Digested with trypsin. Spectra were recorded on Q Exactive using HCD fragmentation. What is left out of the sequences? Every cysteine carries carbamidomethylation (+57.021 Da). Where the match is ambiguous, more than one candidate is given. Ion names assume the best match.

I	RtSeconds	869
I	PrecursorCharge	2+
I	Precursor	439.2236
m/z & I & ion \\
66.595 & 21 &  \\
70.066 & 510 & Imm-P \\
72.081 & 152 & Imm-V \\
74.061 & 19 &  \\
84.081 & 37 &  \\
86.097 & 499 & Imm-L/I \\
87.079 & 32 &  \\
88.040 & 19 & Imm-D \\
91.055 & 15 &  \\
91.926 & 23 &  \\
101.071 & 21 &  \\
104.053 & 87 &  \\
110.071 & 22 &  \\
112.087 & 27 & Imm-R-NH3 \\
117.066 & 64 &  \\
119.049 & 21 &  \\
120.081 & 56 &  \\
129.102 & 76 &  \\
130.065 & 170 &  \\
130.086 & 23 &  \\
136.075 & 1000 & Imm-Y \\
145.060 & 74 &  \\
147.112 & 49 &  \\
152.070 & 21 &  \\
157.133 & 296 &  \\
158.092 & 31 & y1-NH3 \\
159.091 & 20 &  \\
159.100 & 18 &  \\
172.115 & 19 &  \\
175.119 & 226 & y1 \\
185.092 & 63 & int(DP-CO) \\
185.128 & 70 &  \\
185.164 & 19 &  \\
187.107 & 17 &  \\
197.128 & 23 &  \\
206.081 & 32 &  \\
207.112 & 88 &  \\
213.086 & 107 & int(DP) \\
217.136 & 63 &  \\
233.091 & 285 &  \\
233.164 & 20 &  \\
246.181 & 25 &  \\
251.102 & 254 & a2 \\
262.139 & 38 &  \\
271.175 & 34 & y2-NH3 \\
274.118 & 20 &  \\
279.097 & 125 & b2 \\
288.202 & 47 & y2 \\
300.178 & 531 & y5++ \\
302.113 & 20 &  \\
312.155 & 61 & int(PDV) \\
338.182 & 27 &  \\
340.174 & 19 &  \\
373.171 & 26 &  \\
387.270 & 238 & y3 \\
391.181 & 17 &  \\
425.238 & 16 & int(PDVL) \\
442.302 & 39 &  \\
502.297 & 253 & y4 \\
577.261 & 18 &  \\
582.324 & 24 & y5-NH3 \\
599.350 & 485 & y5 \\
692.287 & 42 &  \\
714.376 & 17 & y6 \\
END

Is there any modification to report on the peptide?
No, none.

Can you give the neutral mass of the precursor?
876.433 Da, obtained as 2 × (m/z − 1.00728).

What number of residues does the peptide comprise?
It has 7 residues.

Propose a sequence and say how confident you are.
YDPDVLR [0.99]

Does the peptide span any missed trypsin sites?
The peptide contains none.

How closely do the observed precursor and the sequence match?
-1.7 ppm, based on a calculated m/z of 439.2243.

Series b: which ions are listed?
b2.

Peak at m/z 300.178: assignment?
That peak, m/z 300.178, is y5++: the last 5 residues (PDVLR), charge 2+.